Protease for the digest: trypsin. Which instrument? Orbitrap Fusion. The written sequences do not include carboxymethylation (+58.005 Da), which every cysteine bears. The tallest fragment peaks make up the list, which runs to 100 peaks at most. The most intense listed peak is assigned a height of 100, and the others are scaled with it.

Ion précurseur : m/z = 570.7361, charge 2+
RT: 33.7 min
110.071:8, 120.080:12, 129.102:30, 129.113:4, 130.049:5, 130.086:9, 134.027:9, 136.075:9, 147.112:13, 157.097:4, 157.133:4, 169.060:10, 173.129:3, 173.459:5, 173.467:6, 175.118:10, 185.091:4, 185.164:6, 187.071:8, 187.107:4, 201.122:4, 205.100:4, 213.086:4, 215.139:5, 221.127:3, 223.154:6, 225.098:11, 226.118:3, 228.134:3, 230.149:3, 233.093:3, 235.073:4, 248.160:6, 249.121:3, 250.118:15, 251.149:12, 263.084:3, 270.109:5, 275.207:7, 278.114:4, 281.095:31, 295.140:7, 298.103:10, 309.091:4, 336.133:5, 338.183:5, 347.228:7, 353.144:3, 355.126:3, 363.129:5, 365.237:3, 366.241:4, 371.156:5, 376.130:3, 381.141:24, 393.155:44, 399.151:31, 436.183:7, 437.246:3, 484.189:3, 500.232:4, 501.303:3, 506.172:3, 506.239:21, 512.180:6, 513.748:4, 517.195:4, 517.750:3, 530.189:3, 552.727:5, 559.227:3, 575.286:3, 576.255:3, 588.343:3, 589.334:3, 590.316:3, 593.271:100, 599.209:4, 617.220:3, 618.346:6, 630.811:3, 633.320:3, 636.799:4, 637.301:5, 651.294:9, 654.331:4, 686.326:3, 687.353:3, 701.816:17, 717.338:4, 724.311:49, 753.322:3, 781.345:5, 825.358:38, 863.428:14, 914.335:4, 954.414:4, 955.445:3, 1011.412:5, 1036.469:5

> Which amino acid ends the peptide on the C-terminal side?
Arginine [R].

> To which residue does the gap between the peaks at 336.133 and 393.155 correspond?
The distance between the peaks is 57.022, which fits the residue mass of glycine (G), 57.021.

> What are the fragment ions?
175.118: y1 +R, 336.133: y2 +C, 393.155: y3 +G, 506.239: y4 +L, 593.271: y5 +S, 724.311: y6 +M, 825.358: y7 +T, 187.071: b2 +EG, 376.130: y3-NH3, 169.060: b2-H2O, 298.103: b3-H2O, 399.151: b4-H2O, 530.189: b5-H2O, 617.220: b6-H2O, 173.129: int. SL-CO, 201.122: int. SL, 205.100: int. TM-CO, 233.093: int. TM, 129.113: imm. R

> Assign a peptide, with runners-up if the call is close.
{"EGETMSLGCR": "almost certain"}

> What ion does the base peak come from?
m/z 593.271 corresponds to y5, i.e. the last 5 residues (SLGCR), charge 1+.

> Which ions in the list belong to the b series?
b2.

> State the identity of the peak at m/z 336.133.
m/z 336.133 is assigned as y2, that is, the last 2 residues (CR), charge 1+.